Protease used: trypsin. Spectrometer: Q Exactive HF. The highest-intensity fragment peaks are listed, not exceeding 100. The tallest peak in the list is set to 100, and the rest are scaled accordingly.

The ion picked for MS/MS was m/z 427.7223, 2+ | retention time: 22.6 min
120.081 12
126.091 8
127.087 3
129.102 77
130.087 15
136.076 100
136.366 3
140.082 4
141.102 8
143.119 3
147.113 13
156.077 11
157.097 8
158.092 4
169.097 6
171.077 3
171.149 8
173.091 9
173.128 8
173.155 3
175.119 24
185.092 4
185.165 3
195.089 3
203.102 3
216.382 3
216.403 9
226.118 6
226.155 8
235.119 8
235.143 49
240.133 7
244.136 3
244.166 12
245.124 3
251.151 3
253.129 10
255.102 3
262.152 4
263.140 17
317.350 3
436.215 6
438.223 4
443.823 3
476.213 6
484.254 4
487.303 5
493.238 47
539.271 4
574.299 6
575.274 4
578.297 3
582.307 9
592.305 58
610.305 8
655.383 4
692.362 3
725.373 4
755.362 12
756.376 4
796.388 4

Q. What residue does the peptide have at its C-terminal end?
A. R, arginine.

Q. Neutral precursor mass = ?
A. Result 853.430 Da; calc: (m/z − 1.00728) × 2.

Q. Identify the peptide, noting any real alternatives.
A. VYVGSSSR
Confidence: 99%

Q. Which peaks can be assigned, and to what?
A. 136.08 = imm. Y; 129.10 = int(VG-CO); 592.31 = y6; 235.14 = a2; 493.24 = y5; 175.12 = y1; 263.14 = b2; 755.36 = y7; 157.10 = int(VG); 476.21 = y5-NH3; 574.30 = y6-H2O; 436.22 = y4; 158.09 = y1-NH3; 575.27 = b6-H2O; 262.15 = y2; 245.12 = b2-H2O; 244.14 = y2-H2O

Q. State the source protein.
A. Probable beta-glucosidase L (bglL, Q4WGT3, Aspergillus fumigatus), residues 718 to 725 (other genes whose proteins hold it: 10).

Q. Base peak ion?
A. It is imm. Y at m/z 136.076: the immonium ion of tyrosine.

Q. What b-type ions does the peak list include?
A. b2.

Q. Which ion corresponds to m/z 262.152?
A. At m/z 262.152 the ion is y2, which denotes the last 2 residues (SR), charge 1+.